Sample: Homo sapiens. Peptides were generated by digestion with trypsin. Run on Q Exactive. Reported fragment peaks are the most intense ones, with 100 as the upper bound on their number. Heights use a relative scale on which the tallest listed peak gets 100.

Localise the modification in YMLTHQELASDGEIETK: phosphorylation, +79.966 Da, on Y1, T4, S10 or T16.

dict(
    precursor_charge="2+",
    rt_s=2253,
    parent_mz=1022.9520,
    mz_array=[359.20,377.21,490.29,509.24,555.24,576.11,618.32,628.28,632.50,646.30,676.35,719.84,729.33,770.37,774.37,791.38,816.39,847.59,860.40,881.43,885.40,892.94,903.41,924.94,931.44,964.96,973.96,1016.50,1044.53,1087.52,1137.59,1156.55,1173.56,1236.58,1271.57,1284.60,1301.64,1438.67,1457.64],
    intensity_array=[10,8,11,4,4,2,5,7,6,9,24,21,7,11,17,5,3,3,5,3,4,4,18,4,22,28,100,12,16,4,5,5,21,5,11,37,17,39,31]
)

The modification is assigned to S10: YMLTHQELAS(ph)DGEIETK. Agreement with b5 at 646.30, b7 at 903.41 and b8 at 1016.50 is found for S10 but not for T4. Putting the modification on S10 matches y4 at 490.29, y6 at 676.35 and y7 at 791.38; putting it on T16 does not. Supporting ion data: b5 at 646.30, b7 at 903.41 and b8 at 1016.50. Fit: S10, not Y1.

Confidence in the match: 99%
Ion assignments: y4 at 490.29; y6 at 676.35; y7 at 791.38; b4 at 509.24; b5 at 646.30; b6 at 774.37; b7 at 903.41; b8 at 1016.50; b9 at 1087.52; y3-18 at 359.20; y8-98 at 860.40; y9-98 at 931.44; y10-98 at 1044.53; y11-98 at 1173.56; y12-98 at 1301.64; y13-98 at 1438.67; y13-98^2+ at 719.84; y14-98^2+ at 770.37; b5-18 at 628.28; b7-18 at 885.40; b10-98 at 1156.55; b11-98 at 1271.57; b13-98 at 1457.64; b13-98^2+ at 729.33; precursor-98^2+ at 973.96